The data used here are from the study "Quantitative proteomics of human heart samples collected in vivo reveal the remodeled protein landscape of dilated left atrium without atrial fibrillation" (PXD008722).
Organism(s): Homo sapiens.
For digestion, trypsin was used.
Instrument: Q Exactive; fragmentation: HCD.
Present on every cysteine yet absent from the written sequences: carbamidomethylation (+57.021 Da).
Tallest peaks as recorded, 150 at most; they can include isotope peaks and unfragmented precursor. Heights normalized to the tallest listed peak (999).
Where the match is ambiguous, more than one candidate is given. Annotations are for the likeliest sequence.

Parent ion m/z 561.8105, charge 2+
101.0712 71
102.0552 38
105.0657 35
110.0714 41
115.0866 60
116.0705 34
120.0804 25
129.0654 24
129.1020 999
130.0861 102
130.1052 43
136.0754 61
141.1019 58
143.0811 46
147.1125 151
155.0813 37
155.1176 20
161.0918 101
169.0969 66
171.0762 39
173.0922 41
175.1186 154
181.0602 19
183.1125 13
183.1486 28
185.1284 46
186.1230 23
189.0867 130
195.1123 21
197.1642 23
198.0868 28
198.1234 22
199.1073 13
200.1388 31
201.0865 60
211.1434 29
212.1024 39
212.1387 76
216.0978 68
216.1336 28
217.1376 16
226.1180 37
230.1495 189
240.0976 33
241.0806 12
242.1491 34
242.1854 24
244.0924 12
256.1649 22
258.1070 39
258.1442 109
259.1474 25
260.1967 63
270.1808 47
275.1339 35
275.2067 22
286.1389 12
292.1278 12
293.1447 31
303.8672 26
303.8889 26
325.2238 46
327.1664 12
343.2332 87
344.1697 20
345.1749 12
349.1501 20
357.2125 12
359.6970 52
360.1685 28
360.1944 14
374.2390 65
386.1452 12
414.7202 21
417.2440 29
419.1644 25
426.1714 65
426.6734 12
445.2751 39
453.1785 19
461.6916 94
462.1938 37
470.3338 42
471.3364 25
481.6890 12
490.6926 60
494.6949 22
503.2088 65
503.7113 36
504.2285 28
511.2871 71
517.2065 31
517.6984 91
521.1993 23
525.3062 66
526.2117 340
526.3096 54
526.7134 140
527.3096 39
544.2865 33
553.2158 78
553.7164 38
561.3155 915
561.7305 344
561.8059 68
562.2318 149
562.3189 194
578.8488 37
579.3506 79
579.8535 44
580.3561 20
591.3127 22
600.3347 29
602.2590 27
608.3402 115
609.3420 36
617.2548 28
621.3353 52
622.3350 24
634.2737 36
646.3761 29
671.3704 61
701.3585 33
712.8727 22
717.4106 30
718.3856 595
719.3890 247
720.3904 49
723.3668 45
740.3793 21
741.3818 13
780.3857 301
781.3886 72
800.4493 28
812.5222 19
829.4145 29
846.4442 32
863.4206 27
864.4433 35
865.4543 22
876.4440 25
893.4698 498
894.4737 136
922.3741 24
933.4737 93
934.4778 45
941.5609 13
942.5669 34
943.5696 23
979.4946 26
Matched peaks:
147.1125,y1 +K
260.1967,y2 +L
374.2390,y3 +N
445.2751,y4 +A
608.3402,y5 +Y
723.3668,y6 +D
780.3857,y7 +G
893.4698,y8 +L
511.2871,y9(2+) +K
230.1495,b2 +TK
343.2332,b3 +L
258.1442,b5(2+) +GD
863.4206,b8 +YAN
129.1020,y1-18
130.0861,y1-17
242.1854,y2-18
357.2125,y3-17
591.3127,y5-17
876.4440,y8-17
212.1387,b2-18
325.2238,b3-18
561.8059,precursor(2+)
286.1389,LGD internal
349.1501,YAN internal
136.0754,immonium Y
130.1052,y1-18 isotope
609.3420,y5 isotope
781.3886,y7 isotope
894.4737,y8 isotope
Top candidate: TKLGDYANLK
Probability correct: 99%
Lower-ranked matches: none
Molecular formula: C50H83N13O16 | Precursor mass error: -1.4 ppm | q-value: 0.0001 | Protein match: Spectrin alpha chain, erythrocytic 1 (SPTA1, P02549) | Residues: 1494-1503 | Organism: Homo sapiens | Observed mass: 1121.606 Da
Probably co-isolated: TSSQPGFLER, 2+, precursor 561.28. Ions: y1 175.1186, b2 189.0867, y3 417.2440, y5 621.3353, y6 718.3856, y7 846.4442, y8 933.4737